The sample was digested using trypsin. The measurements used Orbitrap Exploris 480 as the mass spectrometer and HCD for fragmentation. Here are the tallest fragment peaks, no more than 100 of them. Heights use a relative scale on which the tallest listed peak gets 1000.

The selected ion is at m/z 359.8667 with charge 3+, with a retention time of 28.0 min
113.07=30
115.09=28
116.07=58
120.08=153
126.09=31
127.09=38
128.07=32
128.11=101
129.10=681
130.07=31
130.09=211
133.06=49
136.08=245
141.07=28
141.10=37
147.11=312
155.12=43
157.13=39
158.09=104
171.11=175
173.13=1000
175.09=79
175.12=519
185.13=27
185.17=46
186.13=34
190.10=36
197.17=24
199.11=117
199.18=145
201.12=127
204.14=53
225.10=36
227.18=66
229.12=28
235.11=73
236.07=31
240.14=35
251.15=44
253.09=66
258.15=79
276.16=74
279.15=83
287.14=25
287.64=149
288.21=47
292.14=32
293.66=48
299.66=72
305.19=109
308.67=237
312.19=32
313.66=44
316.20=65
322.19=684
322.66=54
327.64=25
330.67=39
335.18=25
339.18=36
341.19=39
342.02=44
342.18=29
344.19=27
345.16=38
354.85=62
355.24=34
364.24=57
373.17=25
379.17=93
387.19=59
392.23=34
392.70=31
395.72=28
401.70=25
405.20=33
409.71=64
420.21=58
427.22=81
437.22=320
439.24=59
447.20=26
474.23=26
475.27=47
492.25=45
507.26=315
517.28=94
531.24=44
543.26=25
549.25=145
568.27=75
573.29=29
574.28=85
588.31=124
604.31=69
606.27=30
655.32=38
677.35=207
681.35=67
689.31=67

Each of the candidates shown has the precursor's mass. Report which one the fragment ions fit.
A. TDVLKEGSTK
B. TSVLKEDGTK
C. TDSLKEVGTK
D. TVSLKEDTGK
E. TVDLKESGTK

D, that is, TVSLKEDTGK. The number of matched b and y ions is 1 for A, 6 for B, 1 for C, 9 for D and 3 for E.

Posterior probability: 0.99
Peak labels:
173.13,a2
129.10,y1-H2O
147.11,y1
130.09,y1-NH3
677.35,y6
549.25,y5
201.12,b2
439.24,y8^2
420.21,y4
204.14,y2
531.24,y5-H2O
330.67,y6-NH3^2
339.18,y6^2
186.13,y2-H2O
395.72,y7^2
373.17,int. KED